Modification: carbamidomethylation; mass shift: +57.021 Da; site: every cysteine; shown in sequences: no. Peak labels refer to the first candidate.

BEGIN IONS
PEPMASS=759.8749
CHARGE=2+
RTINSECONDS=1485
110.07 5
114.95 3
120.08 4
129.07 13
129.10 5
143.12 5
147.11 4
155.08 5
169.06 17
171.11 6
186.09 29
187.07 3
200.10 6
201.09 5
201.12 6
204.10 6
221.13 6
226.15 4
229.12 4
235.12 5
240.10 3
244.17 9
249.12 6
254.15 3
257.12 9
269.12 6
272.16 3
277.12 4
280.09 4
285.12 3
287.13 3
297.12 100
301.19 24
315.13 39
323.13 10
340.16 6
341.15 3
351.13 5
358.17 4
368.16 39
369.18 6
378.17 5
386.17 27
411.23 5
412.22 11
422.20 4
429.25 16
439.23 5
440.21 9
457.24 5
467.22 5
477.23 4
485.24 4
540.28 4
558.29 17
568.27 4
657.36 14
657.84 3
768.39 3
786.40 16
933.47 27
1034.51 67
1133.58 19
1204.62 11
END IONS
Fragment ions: 297.12 [b3-H2O] | 1034.51 [y9] | 315.13 [b3] | 368.16 [b4-H2O] | 186.09 [internal-GQ] | 933.47 [y8] | 386.17 [b4] | 301.19 [y3] | 1133.58 [y10] | 169.06 [b2-H2O] | 558.29 [y5] | 429.25 [y4] | 786.40 [y7] | 657.36 [y6] | 1204.62 [y11] | 412.22 [y4-NH3] | 257.12 [internal-GQA] | 244.17 [y2] | 249.12 [internal-TF] | 200.10 [internal-QA] | 171.11 [internal-AV] | 221.13 [internal-TF-CO] | 201.12 [internal-VT] | 378.17 [internal-TFE] | 129.10 [y1-H2O] | 411.23 [y4-H2O] | 155.08 [internal-GP] | 467.22 [b5-H2O] | 143.12 [internal-AV-CO] | 457.24 [a5] | 485.24 [b5] | 358.17 [a4] | 226.15 [y2-H2O] | 147.11 [y1] | 277.12 [internal-FE] | 477.23 [internal-VTFE] | 540.28 [y5-H2O] | 120.08 [immonium F] | 568.27 [b6-H2O] | 229.12 [internal-EV] | 768.39 [y7-H2O] | 287.13 [a3] | 187.07 [b2] | 254.15 [internal-AVT-H2O] | 272.16 [internal-AVT] | 657.84 [y12-H2O(2+)]
Best hit: EGQAVTFEVEQGPK (confident, 99%)
Modifications: none
Chemical formula: C66H103N17O24
Calculated monoisotopic mass: 1517.7362 Da
Precursor mass error: -0.6 ppm
Share of listed intensity explained: 86%
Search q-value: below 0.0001
Species: Aliivibrio salmonicida
Neutral mass: 1517.735 Da
Residues the ladder does not order: E1-G2

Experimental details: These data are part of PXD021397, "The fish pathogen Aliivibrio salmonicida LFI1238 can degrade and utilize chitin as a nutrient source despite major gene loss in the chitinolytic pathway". Species of origin: Aliivibrio salmonicida LFI1238. Proteins were cut into peptides with trypsin. Fragment spectra were generated by HCD and measured on Q Exactive.